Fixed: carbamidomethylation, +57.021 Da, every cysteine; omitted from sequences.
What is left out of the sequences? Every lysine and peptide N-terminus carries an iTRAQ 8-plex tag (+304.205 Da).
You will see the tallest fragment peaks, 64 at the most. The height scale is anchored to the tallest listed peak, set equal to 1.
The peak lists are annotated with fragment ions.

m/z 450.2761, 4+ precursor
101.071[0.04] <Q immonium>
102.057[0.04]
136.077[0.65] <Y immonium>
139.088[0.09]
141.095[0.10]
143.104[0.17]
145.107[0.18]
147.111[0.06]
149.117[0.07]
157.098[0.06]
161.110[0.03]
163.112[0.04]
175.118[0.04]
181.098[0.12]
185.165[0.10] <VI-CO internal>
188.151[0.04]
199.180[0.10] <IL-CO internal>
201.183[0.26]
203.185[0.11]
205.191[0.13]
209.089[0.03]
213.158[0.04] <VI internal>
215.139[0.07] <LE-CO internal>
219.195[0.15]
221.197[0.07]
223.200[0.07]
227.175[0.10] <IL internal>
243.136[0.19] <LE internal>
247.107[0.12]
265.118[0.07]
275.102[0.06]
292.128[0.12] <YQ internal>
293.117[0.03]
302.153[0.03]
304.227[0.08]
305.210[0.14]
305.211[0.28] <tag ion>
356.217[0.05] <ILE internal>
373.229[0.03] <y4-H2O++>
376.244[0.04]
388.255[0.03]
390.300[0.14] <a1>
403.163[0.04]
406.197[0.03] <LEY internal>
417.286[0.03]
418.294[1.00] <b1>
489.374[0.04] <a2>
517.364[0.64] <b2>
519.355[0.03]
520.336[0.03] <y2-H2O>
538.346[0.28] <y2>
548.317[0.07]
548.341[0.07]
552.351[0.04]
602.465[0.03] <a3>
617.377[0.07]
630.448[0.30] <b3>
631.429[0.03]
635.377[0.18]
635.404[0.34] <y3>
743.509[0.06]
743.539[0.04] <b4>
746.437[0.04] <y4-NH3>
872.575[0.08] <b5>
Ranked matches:
1. IVILEYQPSK	0.99
PTMs: only the fixed ones | Molecular formula: C70[13C]14H140N18[15N]2O22 | Error: -6.0 ppm | Bonds covered: 7 of 9 | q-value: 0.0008 | Protein match: Splicing factor 3B subunit 3 (SF3B3, M3WBJ5) | Protein positions: 87-96 | Taxon: Felis catus | Residues whose order the peaks leave open: Y6-Q7, S9-K10

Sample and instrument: The sample derives from Felis catus. The sample: time: 7 days post-infection. Digestion: trypsin. MS instrument: TripleTOF 5600.